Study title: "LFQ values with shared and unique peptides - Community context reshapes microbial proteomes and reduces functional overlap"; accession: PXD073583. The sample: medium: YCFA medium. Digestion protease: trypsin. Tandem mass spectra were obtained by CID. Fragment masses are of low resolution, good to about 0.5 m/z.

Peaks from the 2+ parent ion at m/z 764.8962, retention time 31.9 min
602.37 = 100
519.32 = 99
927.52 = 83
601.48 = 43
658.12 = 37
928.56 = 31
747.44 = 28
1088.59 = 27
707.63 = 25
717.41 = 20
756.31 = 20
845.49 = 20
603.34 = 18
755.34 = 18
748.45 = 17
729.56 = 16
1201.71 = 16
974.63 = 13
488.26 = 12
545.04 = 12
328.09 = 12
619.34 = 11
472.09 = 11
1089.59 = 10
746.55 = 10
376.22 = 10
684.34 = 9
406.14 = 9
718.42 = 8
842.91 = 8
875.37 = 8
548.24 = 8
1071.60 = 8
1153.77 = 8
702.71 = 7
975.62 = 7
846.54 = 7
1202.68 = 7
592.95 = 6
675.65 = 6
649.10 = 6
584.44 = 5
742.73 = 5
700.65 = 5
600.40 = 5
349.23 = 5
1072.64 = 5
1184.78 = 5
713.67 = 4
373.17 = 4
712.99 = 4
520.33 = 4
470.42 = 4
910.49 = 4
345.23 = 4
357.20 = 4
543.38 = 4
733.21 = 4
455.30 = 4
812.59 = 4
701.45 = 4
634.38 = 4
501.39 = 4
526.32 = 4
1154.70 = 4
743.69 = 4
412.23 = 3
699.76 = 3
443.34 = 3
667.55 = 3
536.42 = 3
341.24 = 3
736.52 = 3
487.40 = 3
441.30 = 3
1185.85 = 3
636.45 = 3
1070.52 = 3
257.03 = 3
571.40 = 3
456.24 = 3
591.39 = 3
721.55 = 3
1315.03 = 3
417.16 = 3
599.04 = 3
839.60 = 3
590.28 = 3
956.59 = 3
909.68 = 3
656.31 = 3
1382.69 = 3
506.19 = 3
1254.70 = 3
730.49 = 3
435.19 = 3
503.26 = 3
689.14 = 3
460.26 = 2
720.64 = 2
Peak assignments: 376.22 y4, 602.37 y6 +PE, 717.41 y7 +D, 845.49 y8 +K, 974.63 y9 +E, 1088.59 y10 +N, 545.04 y10^2+, 1201.71 y11 +L, 601.48 y11^2+, 658.12 y12^2+ +I, 707.63 y13^2+ +V, 441.30 b4, 684.34 b6 +NE, 812.59 b7 +K, 927.52 b8 +D, 1153.77 b10 +PE, 1254.70 b11 +T, 1382.69 b13 +GA, 487.40 y5-H2O, 584.44 y6-H2O, 956.59 y9-H2O, 1070.52 y10-H2O, 1071.60 y10-NH3, 910.49 b8-NH3, 603.34 y6 M+1, 718.42 y7 M+1, 846.54 y8 M+1, 928.56 b8 M+1, 975.62 y9 M+1, 1072.64 y10-NH3 M+1, 1089.59 y10 M+1, 1154.70 b10 M+1, 1202.68 y11 M+1
Call: DVILNEKDPETGAK, probability 99%
Molecular formula: C65H109N17O25
Calculated monoisotopic mass: 1527.7781 Da
Bond coverage: 11 of 13
Protein match: Peptidase T (pepT, A0A1M5WM94)
Position in protein: 434-447
Precursor neutral mass: 1527.778 Da
Order not fixed by the main ion series: P9-E10, G12-A13